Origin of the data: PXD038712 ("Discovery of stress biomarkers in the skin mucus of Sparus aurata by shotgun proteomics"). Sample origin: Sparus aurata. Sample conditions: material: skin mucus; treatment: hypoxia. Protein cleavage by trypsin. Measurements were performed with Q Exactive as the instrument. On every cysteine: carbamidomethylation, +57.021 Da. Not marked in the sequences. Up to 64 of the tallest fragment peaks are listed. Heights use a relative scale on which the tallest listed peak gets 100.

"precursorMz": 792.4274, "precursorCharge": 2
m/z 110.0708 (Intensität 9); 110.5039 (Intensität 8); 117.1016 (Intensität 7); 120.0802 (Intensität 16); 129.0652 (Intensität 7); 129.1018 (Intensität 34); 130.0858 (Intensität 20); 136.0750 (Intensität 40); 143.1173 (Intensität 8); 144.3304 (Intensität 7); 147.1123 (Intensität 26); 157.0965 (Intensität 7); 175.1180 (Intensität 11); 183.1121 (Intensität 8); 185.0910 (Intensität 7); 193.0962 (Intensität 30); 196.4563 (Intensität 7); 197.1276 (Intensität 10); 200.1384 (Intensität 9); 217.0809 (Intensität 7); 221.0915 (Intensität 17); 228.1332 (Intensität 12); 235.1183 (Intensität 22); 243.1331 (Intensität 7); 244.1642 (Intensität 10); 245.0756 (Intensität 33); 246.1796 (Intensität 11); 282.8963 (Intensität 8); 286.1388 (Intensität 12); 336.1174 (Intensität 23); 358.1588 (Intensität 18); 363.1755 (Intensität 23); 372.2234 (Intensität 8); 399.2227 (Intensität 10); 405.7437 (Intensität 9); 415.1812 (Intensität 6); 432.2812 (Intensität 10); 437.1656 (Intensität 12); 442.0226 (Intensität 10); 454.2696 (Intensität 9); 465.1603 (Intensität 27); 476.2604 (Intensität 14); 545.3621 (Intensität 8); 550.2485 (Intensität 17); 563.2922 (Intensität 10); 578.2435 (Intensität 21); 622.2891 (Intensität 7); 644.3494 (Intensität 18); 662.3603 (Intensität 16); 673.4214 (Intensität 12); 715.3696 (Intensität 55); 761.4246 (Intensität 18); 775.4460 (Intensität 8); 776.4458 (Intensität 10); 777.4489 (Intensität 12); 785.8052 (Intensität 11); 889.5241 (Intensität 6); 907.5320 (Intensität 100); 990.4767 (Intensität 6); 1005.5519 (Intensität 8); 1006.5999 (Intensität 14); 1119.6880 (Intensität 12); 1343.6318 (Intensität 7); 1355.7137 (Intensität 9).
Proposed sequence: GYDELVPHQISVVK (prob. 0.99)
Mods: none
Molecular formula: C72H114N18O22
Theoretical neutral mass: 1582.8355 Da
Precursor error: +3.0 ppm
Matched intensity: 64%
Cleavages seen: 11 of 13
From protein: Glycogen debranching enzyme (AGL, A0A671UFB2)
Residues: 669-682
Protein's organism: Sparus aurata
Precursor neutral mass: 1582.840 Da
Residues the ladder does not order: G1-Y2, S11-V12
Matched peaks: 147.1123 y1 +K | 246.1796 y2 +V | 432.2812 y4 +SV | 545.3621 y5 +I | 673.4214 y6 +Q | 405.7437 y7^2 +H | 907.5320 y8 +P | 454.2696 y8^2 | 1006.5999 y9 +V | 1119.6880 y10 +L | 221.0915 b2 +GY | 336.1174 b3 +D | 465.1603 b4 +E | 578.2435 b5 +L | 129.1018 y1-H2O | 130.0858 y1-NH3 | 889.5241 y8-H2O | 193.0962 a2 | 437.1656 a4 | 550.2485 a5 | 197.1276 VP internal | 217.0809 DE-CO internal | 235.1183 PH internal | 243.1331 EL internal | 245.0756 DE internal | 358.1588 DEL internal | 363.1755 PHQ internal | 476.2604 PHQI internal | 563.2922 PHQIS internal | 662.3603 PHQISV internal | 110.0708 imm(H) | 136.0750 imm(Y)